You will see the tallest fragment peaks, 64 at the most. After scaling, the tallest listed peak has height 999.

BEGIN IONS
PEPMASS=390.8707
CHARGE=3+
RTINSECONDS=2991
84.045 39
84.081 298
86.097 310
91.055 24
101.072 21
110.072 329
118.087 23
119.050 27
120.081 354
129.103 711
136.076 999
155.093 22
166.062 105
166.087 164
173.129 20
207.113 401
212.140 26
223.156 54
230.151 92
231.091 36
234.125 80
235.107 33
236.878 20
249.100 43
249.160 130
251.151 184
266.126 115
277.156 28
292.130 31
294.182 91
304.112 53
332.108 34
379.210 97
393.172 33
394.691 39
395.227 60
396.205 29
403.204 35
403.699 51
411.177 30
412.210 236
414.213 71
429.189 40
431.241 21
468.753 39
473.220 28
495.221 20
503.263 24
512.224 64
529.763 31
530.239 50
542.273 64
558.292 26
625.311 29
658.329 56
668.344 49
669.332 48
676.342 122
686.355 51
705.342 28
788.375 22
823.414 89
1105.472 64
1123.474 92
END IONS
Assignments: 166.09 y1 | 294.18 y2 | 395.23 y3 | 558.29 y4 | 686.36 y5 | 823.41 y6 | 412.21 y6++ | 468.75 y7++ | 235.11 b2 | 503.26 b8++ | 277.16 y2-NH3 | 668.34 y5-H2O | 669.33 y5-NH3 | 403.20 y6-H2O++ | 403.70 y6-NH3++ | 234.13 b4-H2O++ | 207.11 a2 | 212.14 int TK-H2O | 223.16 int IH-CO | 230.15 int TK | 251.15 int IH | 266.13 int HQ | 292.13 int QY | 379.21 int IHQ | 414.21 int YIH | 429.19 int HQY | 530.24 int HQYT | 542.27 int YIHQ | 84.05 imm Q-NH3 | 84.08 imm K-NH3 | 86.10 imm L/I | 101.07 imm Q | 110.07 imm H | 120.08 imm F | 136.08 imm Y
Possible peptides:
#1 AYIHQYTKF | almost certain
Chemical formula: C57H79N13O14
Calculated monoisotopic mass: 1169.5869 Da
Mass error: +2.8 ppm
Matched intensity: 71%
Backbone bonds with an ion: 7 of 8
Protein match: Tubulin delta chain (TUBD1, Q9UJT1)
Residues: 421-429
Taxon: Homo sapiens
Observed mass: 1169.590 Da

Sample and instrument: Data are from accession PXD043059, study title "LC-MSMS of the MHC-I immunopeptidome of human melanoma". The sample was taken from Homo sapiens. Conditions of this sample: extract: MHC class I immunoprecipitated peptides. Which protease was used? None; the peptides were measured undigested. Mass spectrometer: orbitrap.